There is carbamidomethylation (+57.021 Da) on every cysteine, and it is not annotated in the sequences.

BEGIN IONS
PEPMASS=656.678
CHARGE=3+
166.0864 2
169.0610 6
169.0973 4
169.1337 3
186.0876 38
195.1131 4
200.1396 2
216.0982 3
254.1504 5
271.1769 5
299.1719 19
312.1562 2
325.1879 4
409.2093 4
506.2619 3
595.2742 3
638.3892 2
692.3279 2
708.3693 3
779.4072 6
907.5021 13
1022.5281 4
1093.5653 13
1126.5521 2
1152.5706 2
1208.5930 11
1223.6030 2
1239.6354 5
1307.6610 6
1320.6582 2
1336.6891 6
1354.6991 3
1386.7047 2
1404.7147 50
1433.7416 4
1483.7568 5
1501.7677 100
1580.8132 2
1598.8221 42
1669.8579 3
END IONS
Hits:
1. ANIAPPPVDADKASRDALF (confidence 99%)
PTMs: none
Share of listed intensity explained: 89%
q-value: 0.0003
From protein: C-CAP/cofactor C-like domain-containing protein (cas-1, Q95YA9)
Protein's organism: Caenorhabditis elegans
Neutral mass: 1967.012 Da
Stretches of unproven order: A1-N2, S14-L18
Fragment assignments: 166.09 is y1 +F; 708.37 is y6; 779.41 is y7 +A; 907.50 is y8 +K; 1022.53 is y9 +D; 1093.57 is y10 +A; 1208.59 is y11 +D; 1307.66 is y12 +V; 1404.71 is y13 +P; 1501.77 is y14 +P; 1598.82 is y15 +P; 1669.86 is y16 +A; 186.09 is b2 +AN; 299.17 is b3 +I; 1386.70 is y13-H2O; 1483.76 is y14-H2O; 1580.81 is y15-H2O; 169.06 is b2-NH3; 271.18 is a3; 169.10 is int. AP; 195.11 is int. PP; 200.14 is int. KA; 312.16 is int. PVD; 409.21 is int. PPVD; 506.26 is int. PPPVD; 595.27 is int. PPVDAD

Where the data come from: The sample is from Caenorhabditis elegans. Conditions of this sample: strain: syp-4::ha(ie29); gfp::cosa-1(meIs8); genotype: HA-tagged SYP-4, GFP-tagged COSA-1; material: meiotic nuclei from germline; time: young adult (48 hours after L1); medium: peptone-enriched nematode growth medium with E. coli OP50; treatment: bait: anti-HA antibody (SYP-4::HA); extract: anti-HA immunoprecipitation, in-gel digestion. Protease for the digest: chymotrypsin.